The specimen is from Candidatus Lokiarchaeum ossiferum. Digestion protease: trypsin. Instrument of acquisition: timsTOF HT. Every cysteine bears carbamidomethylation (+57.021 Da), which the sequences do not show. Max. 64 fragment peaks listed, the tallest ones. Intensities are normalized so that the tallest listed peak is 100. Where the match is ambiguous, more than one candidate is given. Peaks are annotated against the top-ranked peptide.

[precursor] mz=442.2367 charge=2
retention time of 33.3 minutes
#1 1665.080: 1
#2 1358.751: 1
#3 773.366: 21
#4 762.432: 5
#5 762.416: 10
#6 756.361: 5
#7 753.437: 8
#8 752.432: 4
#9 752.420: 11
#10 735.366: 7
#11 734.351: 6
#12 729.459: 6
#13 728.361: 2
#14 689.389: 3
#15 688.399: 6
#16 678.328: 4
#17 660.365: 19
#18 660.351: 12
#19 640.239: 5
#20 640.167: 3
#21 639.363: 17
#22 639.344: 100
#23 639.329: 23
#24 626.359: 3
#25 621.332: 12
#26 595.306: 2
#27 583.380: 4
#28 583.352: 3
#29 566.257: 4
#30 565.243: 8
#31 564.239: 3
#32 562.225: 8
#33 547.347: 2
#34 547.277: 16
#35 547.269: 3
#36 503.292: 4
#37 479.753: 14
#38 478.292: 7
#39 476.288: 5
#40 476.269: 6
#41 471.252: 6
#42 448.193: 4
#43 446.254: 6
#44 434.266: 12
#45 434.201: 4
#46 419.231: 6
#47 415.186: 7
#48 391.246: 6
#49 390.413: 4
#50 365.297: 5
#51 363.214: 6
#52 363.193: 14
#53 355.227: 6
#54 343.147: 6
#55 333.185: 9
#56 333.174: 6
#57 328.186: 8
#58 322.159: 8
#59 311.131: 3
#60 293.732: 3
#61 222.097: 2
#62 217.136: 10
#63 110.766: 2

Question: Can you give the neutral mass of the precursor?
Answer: Applying (m/z − 1.00728) × 2 yields 882.459 Da.

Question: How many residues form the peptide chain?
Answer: It has 7 residues.

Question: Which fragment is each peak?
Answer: 639.344 y5, 363.193 y3, 621.332 y5-H2O, 217.136 a2, 476.288 y4, 752.432 y6

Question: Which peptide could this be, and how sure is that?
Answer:
* MIYLSTR	95%

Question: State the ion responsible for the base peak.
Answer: At m/z 639.344 the ion is y5, which denotes the last 5 residues (YLSTR), charge 1+.

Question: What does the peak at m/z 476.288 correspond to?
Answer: Ion y4 is the peak at m/z 476.288: the last 4 residues (LSTR), charge 1+.